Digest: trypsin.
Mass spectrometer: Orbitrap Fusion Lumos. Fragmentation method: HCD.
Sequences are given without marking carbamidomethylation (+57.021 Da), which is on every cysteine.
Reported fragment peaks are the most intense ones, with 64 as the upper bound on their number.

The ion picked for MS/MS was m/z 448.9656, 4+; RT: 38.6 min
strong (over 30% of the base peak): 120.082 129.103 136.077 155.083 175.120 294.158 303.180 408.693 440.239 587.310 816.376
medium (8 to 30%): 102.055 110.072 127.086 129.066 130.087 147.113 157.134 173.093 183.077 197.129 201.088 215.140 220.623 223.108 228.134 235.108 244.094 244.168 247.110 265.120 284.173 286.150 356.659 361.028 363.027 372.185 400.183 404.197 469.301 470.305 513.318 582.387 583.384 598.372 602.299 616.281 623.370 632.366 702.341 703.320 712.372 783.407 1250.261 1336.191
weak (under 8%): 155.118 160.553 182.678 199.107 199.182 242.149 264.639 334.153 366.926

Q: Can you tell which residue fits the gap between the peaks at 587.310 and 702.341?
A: Gap of 115.031 observed, consistent with residue mass 115.027 for aspartate (D).

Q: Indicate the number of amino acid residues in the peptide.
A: A total of 14 residues.

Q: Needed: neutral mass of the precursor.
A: 1791.833 Da, calculated as (m/z − 1.00728) × 4.

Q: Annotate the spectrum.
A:
- 175.120: y1
- 303.180: y2
- 440.239: y3
- 220.623: y3++
- 587.310: y4
- 294.158: y4++
- 702.341: y5
- 816.376: y6
- 408.693: y6++
- 201.088: b2
- 286.150: y2-NH3
- 400.183: y6-NH3++
- 183.077: b2-H2O
- 102.055: a1
- 173.093: a2
- 228.134: int IN
- 244.094: int NE
- 110.072: immonium H
- 120.082: immonium F
- 136.077: immonium Y

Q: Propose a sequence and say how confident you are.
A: EAEYKNEINDFHQR
Conf.: near certain

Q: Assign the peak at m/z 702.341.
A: The peak at m/z 702.341 is y5: the last 5 residues (DFHQR), charge 1+.

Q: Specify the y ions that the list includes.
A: y1, y2, y3, y4, y5 and y6.

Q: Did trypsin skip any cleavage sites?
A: 1: after K5.